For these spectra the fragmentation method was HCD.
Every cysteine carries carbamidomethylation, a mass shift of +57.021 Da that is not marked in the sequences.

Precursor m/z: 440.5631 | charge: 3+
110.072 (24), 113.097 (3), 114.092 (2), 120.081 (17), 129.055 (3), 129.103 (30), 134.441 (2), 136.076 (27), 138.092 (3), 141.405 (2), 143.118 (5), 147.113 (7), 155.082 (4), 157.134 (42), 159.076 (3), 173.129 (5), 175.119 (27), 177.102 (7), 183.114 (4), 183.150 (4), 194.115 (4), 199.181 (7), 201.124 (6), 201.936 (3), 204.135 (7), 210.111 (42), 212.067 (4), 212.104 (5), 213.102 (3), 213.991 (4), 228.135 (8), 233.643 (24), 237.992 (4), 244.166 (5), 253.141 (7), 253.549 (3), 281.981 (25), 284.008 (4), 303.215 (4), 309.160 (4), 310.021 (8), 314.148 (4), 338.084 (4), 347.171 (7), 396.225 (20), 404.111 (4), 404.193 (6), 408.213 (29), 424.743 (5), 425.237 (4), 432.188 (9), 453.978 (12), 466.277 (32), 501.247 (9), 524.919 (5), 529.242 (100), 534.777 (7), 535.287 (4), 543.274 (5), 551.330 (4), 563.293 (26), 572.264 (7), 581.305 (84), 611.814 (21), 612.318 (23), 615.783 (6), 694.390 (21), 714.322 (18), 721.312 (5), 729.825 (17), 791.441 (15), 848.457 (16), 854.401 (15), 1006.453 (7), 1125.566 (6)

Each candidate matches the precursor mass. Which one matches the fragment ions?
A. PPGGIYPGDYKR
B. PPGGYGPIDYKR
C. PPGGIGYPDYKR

PPGGYGPIDYKR (B).

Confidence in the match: 99%
Marked peaks: 175.119 [y1+] | 303.215 [y2+] | 466.277 [y3+] | 233.643 [y3++] | 581.305 [y4+] | 694.390 [y5+] | 791.441 [y6+] | 396.225 [y6++] | 848.457 [y7+] | 534.777 [y9++] | 1125.566 [y10+] | 563.293 [y10++] | 611.814 [y11++] | 408.213 [y11+++] | 309.160 [b4+] | 529.242 [b6+] | 854.401 [b9+] | 177.102 [b2-H2O+] | 501.247 [a6+] | 155.082 [internal-PG] | 212.104 [internal-PGG] | 432.188 [internal-PGGYG] | 136.076 [immonium Y] | 612.318 [y11++ isotope]